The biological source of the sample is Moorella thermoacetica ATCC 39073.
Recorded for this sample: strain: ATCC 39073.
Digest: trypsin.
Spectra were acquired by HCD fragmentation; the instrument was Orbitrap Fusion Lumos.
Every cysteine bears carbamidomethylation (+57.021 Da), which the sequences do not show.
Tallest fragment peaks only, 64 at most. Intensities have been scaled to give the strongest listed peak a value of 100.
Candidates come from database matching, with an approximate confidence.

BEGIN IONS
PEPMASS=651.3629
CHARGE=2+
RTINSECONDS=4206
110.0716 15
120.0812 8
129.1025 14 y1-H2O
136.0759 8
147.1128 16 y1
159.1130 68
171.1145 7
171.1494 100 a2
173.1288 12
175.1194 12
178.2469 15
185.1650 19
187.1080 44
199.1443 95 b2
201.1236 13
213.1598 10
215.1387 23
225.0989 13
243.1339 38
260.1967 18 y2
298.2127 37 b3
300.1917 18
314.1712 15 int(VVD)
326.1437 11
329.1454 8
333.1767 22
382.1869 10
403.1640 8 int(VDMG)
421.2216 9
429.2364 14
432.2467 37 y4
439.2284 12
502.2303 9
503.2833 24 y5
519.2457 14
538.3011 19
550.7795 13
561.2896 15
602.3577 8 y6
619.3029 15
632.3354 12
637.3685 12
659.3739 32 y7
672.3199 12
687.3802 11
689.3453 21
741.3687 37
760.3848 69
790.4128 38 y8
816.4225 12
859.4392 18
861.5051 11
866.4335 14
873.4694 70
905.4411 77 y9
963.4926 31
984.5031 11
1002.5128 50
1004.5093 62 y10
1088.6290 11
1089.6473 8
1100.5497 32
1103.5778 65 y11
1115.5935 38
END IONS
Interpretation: VVVVDMGVAGDLK
Estimated confidence: 0.99
PTMs: none | Mass error: +4.0 ppm | Backbone bonds with an ion: 10 of 12 | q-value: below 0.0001 | Neutral mass: 1300.711 Da | Residues whose order the peaks leave open: G10-D11
Probably mixed in: SVLELAQEVGEK (2+), giving b2 187.1080, b3 300.1917, y3 333.1767, b4 429.2364, y5 561.2896, y6 689.3453, y7 760.3848, y8 873.4694, y9 1002.5128, y10 1115.5935